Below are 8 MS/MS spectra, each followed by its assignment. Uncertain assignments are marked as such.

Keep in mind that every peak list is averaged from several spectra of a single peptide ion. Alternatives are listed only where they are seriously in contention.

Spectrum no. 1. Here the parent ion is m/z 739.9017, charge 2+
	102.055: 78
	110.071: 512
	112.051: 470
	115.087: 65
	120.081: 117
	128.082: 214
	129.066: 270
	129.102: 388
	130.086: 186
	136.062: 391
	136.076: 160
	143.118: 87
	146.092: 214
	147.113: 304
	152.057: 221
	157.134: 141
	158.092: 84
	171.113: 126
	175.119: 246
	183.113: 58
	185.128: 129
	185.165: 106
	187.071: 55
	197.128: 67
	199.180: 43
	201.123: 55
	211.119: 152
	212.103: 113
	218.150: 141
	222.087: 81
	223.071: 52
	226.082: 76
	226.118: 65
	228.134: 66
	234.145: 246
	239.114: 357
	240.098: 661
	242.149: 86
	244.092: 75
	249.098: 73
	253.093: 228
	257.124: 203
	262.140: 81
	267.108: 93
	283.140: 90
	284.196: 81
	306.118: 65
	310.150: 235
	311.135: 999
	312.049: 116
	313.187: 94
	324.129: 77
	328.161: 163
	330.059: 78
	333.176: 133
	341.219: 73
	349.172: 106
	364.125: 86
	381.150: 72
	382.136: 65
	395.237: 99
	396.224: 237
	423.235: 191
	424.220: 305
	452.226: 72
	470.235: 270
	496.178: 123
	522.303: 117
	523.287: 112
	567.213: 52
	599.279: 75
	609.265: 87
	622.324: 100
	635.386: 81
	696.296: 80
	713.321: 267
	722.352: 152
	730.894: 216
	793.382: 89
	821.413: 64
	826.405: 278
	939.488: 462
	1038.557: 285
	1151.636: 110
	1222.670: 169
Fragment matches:
E immonium 102.06
H immonium 110.07
y1-H2O 129.10
y1-NH3 130.09
y1 147.11
internal-AL-CO 157.13
internal-AL 185.13
internal-DA 187.07
y2-NH3 201.12
y2 218.15
internal-NE-H2O 226.08
internal-IN 228.13
b2-H2O 239.11
b2-NH3 240.10
internal-NE 244.09
internal-EH-H2O 249.10
internal-HD 253.09
b2 257.12
internal-EH 267.11
internal-ALV 284.20
b3-H2O 310.15
b3-NH3 311.14
internal-QAL 313.19
internal-HDA 324.13
b3 328.16
y3 333.18
internal-LIN 341.22
internal-EHD-H2O 364.13
internal-NEH 381.15
internal-EHD 382.14
b4-H2O 423.24
b4-NH3 424.22
y4-H2O 452.23
y4 470.24
internal-NEHD 496.18
b5-H2O 522.30
b5-NH3 523.29
y5 599.28
b11-H2O++ 622.32
b6-H2O 635.39
y6-NH3 696.30
y6 713.32
p-H2O++ 730.89
y7 826.41
y8 939.49
y9 1038.56
y10 1151.64
y11 1222.67
Ranked matches:
1. QQALVLINEHDAK (0.99)
Theoretical neutral mass: 1477.7889 Da
Intensity explained: 65%
Backbone bonds with an ion: 11 of 12
Order taken from the database: none

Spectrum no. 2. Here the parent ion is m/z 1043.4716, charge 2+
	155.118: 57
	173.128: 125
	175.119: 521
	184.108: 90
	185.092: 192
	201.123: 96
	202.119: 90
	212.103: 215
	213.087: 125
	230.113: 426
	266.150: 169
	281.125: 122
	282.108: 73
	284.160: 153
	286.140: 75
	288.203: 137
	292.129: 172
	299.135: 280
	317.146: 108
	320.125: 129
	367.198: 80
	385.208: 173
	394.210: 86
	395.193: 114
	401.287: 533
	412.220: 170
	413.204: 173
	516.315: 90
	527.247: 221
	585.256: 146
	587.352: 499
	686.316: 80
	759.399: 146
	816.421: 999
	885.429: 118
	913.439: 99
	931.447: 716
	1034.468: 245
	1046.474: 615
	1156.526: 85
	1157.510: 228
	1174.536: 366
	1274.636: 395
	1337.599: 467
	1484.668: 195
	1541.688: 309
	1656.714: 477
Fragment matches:
internal-SL-CO 173.13
y1 175.12
internal-SL 201.12
a2 202.12
b2-H2O 212.10
b2-NH3 213.09
b2 230.11
internal-LN(deam)G 286.14
y2 288.20
internal-YQ 292.13
b3-H2O 299.14
b3 317.15
internal-N(deam)GF 320.13
y3 401.29
b4-H2O 412.22
b4-NH3 413.20
y4 516.32
b5-H2O 527.25
b6-NH3 585.26
y5 587.35
y7 759.40
y8 816.42
y9-H2O 913.44
y9 931.45
p-H2O++ 1034.47
y10 1046.47
y11-H2O 1156.53
y11-NH3 1157.51
y11 1174.54
y12 1337.60
y13 1484.67
y14 1541.69
y15 1656.71
Ranked matches:
1. QTSLN(deam)GFYQDN(deam)GGDADLLR (0.99)
Theoretical neutral mass: 2084.9287 Da
Intensity explained: 83%
Backbone bonds with an ion: 16 of 18
Order taken from the database: Q1-T2, G13-D14

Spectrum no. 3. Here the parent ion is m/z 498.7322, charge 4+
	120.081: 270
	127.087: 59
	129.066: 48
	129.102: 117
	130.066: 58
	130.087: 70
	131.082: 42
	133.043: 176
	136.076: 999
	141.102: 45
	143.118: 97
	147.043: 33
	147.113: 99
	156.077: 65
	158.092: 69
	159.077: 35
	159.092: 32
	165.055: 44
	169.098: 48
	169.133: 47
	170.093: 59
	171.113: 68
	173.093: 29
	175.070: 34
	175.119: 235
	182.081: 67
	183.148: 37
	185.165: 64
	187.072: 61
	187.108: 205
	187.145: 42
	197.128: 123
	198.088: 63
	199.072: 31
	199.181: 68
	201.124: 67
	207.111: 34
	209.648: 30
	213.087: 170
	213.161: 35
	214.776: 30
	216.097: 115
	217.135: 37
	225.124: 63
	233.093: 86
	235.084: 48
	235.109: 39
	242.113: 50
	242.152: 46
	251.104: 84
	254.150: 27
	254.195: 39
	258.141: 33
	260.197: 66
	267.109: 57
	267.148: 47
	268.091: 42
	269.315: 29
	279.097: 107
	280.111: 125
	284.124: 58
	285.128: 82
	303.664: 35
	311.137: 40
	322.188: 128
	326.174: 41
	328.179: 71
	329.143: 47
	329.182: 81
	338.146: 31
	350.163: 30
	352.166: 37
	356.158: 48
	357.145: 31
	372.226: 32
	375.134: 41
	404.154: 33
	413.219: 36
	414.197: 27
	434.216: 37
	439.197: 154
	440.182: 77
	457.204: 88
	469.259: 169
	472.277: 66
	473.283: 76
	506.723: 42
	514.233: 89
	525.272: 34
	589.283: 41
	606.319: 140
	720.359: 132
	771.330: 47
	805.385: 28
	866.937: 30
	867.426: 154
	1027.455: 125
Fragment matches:
F immonium 120.08
internal-SA-CO 131.08
C(cam) immonium 133.04
Y immonium 136.08
y1-NH3 158.09
internal-SA 159.08
internal-AT 173.09
internal-SS 175.07
y1 175.12
b2-H2O 198.09
b2-NH3 199.07
b2 216.10
internal-YD-CO 251.10
internal-YD 279.10
y4++ 303.66
y2 322.19
y5-NH3++ 352.17
b4-H2O 356.16
b4-NH3 357.15
internal-DVC(cam) 375.13
y6++ 434.22
b5-H2O 457.20
y3 469.26
y7++ 514.23
y4-NH3 589.28
y4 606.32
y5 720.36
y6 867.43
y7 1027.46
Ranked matches:
1. QSSATIYDVC(cam)FNHFFR (0.99)
Theoretical neutral mass: 1990.8996 Da
Intensity explained: 47%
Backbone bonds with an ion: 8 of 15
Order taken from the database: Q1-S2, S3-V9

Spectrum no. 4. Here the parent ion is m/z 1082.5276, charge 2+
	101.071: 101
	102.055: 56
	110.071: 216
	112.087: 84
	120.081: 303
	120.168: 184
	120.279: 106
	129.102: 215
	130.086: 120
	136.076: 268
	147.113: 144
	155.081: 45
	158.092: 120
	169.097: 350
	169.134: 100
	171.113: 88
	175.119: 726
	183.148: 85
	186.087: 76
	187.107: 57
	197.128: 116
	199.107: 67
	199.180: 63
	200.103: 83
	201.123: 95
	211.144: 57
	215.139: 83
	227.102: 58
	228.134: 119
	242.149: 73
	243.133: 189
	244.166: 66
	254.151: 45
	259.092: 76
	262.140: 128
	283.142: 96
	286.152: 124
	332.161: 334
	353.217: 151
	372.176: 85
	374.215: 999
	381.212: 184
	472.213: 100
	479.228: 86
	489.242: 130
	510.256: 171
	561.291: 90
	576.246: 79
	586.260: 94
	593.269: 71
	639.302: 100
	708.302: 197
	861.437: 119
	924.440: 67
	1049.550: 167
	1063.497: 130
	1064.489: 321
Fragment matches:
E immonium 102.06
F immonium 120.08
y1-H2O 129.10
y1-NH3 130.09
y1 147.11
y2 262.14
a4 353.22
b4 381.21
b5 510.26
y5 561.29
b6 639.30
y9 861.44
b9-H2O 924.44
Ranked matches:
1. Q(pyro)GVLEEFGVTM(ox)IGATADAIDK (0.90)
Theoretical neutral mass: 2163.0406 Da
Intensity explained: 21%
Backbone bonds with an ion: 7 of 20
Order taken from the database: Q1-L4, F7-I12, G13-A16, D17-I19

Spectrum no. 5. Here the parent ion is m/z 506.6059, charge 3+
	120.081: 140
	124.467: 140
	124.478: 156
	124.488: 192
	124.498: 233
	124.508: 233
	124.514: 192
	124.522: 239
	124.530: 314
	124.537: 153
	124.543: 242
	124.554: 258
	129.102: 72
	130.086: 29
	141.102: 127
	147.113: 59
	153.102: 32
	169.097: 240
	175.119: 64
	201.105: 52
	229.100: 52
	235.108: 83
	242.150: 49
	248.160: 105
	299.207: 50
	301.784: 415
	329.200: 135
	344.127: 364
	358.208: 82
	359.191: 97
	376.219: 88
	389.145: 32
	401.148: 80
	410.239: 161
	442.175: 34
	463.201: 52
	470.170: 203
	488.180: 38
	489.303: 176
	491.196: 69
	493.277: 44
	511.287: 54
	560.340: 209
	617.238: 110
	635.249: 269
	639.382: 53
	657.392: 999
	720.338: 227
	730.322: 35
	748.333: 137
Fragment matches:
F immonium 120.08
y1-H2O 129.10
y1-NH3 130.09
internal-PA-CO 141.10
y1 147.11
internal-PA 169.10
a2 201.11
b2 229.10
internal-FS 235.11
internal-LQ 242.15
y2 248.16
y6++ 329.20
b3 344.13
y3-H2O 358.21
y3-NH3 359.19
y3 376.22
internal-PALQ 410.24
a4 463.20
y4 489.30
b4 491.20
internal-PALQT 511.29
y5 560.34
b6-H2O 617.24
b6 635.25
y6-H2O 639.38
y6 657.39
a7 720.34
b7-H2O 730.32
b7 748.33
Ranked matches:
1. PMDFSGIIPALQTK (0.99)
Theoretical neutral mass: 1516.7960 Da
Intensity explained: 56%
Backbone bonds with an ion: 11 of 13
Order taken from the database: P1-M2, S5-G6

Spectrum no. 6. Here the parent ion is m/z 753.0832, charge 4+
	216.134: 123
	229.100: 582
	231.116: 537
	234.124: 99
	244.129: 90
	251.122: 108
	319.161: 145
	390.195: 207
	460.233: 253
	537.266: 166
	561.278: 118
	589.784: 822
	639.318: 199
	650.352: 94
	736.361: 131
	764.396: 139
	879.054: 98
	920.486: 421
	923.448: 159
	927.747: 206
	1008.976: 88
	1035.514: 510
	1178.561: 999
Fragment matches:
internal-SK 216.13
b2 229.10
y2-H2O 244.13
y3 319.16
y4 390.20
y5 537.27
y6 650.35
y7 764.40
y9 920.49
y26+++ 927.75
y10 1035.51
Ranked matches:
1. PMFGDNGSGMHC(cam)HMSLSKN(deam)GVNLFAGDK (0.85)
Theoretical neutral mass: 3008.3038 Da
Intensity explained: 43%
Backbone bonds with an ion: 8 of 27
Order taken from the database: P1-M2, F3-K18, G20-V21, G26-K28

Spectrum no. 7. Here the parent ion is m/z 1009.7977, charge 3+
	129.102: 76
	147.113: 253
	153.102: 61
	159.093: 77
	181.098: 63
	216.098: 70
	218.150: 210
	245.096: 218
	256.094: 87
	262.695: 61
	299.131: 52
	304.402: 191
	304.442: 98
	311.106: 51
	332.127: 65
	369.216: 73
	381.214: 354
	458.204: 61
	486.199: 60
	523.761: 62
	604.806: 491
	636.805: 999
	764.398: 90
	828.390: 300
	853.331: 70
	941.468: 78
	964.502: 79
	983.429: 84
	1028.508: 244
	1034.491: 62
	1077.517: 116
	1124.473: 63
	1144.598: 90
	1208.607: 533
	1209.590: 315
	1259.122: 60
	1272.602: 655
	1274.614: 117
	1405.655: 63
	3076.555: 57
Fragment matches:
y1-H2O 129.10
y1 147.11
W immonium 159.09
b2 216.10
y2 218.15
internal-PM(ox) 245.10
b3-H2O 299.13
internal-YM(ox) 311.11
internal-PM(ox)S 332.13
internal-TGLP 369.22
y3 381.21
b4-NH3 486.20
y11-CH4SO++ 604.81
y11++ 636.81
y7-CH4SO 764.40
y7 828.39
b7-NH3 853.33
y8 941.47
y9-CH4SO 964.50
b8 983.43
y9 1028.51
b10-NH3 1124.47
y11-CH4SO 1208.61
y11 1272.60
Ranked matches:
1. QSTWYM(ox)GLGTDIDTGLPM(ox)SLSM(ox)NVYAK (0.90)
Theoretical neutral mass: 3026.3711 Da
Intensity explained: 77%
Backbone bonds with an ion: 9 of 26
Order taken from the database: Q1-S2, T3-L8, G9-L16, P17-M18, S21-V24

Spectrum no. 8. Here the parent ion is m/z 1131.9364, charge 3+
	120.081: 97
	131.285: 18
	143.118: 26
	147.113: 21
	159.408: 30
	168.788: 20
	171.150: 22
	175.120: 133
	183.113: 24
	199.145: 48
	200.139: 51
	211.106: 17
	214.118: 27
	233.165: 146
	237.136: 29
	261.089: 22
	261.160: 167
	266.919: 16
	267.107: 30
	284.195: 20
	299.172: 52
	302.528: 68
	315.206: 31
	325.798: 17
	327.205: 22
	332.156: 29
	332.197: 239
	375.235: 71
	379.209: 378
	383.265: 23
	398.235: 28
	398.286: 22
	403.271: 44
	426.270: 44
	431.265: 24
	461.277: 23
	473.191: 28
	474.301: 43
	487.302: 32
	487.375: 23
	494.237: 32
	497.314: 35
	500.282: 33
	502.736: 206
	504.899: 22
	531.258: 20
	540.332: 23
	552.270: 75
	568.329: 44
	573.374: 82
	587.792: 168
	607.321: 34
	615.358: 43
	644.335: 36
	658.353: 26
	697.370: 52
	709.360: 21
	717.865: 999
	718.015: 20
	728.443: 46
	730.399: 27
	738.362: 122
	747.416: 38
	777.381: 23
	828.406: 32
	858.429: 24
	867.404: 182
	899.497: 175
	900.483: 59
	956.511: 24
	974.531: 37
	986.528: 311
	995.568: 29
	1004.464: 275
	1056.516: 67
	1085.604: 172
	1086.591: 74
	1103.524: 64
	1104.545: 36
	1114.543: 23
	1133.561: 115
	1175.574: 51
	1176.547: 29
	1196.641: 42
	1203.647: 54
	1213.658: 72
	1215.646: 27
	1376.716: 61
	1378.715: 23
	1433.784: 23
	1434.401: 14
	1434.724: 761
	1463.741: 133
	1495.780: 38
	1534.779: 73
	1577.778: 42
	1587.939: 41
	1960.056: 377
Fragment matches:
internal-VV-CO 171.15
y1 175.12
internal-VV 199.15
internal-KA 200.14
internal-VN 214.12
internal-NIA 299.17
internal-VNI 327.21
y3 375.24
internal-VNIA 398.24
internal-VVNI 426.27
y4 474.30
b5-NH3 531.26
y5 573.37
y11++ 607.32
b13-NH3++ 709.36
b7-NH3 730.40
b7 747.42
y8 899.50
y9 986.53
y10 1085.60
y10 13C 1086.59
y11-NH3 1196.64
y11 1213.66
y12 1376.72
y13 1463.74
y14 1534.78
y18 1960.06
Ranked matches:
1. Q(pyro)LVSHKAIM(ox)VN(deam)GRVVNIASYQVSPNDVVSIR (0.60)
2. Q(pyro)LVSHKAIM(ox)VNGRVVN(deam)IASYQVSPNDVVSIR (0.25)

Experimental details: The sample comes from Escherichia coli. Tandem mass spectra were obtained by HCD.